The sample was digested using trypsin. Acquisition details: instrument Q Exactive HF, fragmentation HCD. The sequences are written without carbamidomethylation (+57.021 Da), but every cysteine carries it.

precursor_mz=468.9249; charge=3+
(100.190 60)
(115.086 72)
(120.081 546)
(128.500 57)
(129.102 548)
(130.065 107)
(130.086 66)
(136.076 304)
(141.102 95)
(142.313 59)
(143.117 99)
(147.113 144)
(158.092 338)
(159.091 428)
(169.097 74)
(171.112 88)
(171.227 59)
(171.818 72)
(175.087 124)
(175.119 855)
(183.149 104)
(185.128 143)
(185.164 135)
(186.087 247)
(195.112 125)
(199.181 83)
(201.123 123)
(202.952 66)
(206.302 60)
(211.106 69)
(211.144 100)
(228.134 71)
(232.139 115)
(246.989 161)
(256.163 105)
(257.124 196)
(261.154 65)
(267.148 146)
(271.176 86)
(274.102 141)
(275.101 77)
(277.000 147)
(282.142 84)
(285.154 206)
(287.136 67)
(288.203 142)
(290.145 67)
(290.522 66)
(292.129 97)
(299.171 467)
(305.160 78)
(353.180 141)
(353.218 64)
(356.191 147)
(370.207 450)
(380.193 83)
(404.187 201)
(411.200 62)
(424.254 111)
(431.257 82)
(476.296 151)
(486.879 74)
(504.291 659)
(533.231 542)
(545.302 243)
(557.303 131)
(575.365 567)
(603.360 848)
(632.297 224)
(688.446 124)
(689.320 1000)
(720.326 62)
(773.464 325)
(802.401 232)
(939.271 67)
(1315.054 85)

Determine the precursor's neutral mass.
From (m/z − 1.00728) × 3 we get 1403.753 Da.

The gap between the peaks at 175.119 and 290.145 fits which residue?
The difference is 115.026, which corresponds to aspartate (D), residue mass 115.027.

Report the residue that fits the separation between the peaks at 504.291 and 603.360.
The gap comes to 99.069. The residue that fits is valine (V), residue mass 99.068.

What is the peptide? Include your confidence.
RYLAVLGVENDR 99%

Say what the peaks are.
136.076 immonium Y, 158.092 y_1-NH3, 175.119 y_1, 290.145 y_2, 404.187 y_3, 476.296 a_4, 504.291 b_4, 533.231 y_4, 575.365 a_5, 603.360 b_5, 632.297 y_5, 689.320 y_6, 773.464 b_7, 802.401 y_7

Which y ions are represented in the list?
y1, y2, y3, y4, y5, y6 and y7.

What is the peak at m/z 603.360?
Peak at m/z 603.360, assigned b_5: the first 5 residues (RYLAV), charge 1+.

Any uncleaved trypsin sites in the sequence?
The missed-cleavage count is 1, with no cut after R1.

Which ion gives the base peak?
The identity of the m/z 689.320 peak is y_6: the last 6 residues (GVENDR), charge 1+.